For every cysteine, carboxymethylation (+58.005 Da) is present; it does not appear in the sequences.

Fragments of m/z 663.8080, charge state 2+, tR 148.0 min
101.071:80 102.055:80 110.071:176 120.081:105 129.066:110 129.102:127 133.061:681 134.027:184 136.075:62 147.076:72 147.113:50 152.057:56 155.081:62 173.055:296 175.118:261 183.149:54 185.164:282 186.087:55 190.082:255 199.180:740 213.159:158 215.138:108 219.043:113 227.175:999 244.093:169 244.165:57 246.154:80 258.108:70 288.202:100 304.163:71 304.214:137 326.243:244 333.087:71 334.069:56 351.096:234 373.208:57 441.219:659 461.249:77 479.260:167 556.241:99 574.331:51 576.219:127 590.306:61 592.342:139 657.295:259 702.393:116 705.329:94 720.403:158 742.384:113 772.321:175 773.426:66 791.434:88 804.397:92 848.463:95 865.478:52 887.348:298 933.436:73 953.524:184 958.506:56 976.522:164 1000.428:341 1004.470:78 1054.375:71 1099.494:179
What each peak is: 133.06 y1 +N, 190.08 y2 +G, 351.10 y3 +C, 479.26 b4, 592.34 b5 +I, 720.40 b6 +Q, 791.43 b7 +A, 848.46 b8 +G, 976.52 b9 +Q, 173.06 y2-NH3, 333.09 y3-H2O, 334.07 y3-NH3, 461.25 b4-H2O, 574.33 b5-H2O, 702.39 b6-H2O, 773.43 b7-H2O, 958.51 b9-H2O, 102.06 a1, 215.14 a2, 101.07 immonium Q, 110.07 immonium H
Call: EIVHIQAGQCGN (confidence 0.50) or EIVHLQAGQCGN (confidence 0.50)
These differ only by I and L, which have the same mass.

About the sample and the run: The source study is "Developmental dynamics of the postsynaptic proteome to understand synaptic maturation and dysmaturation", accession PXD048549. Organisms in this study: Callithrix jacchus and Mus musculus. Sample details: health: normal; time: adult; extract: postsynaptic density fraction. The digestion used trypsin. Instrument: Q Exactive HF-X; fragmentation: HCD.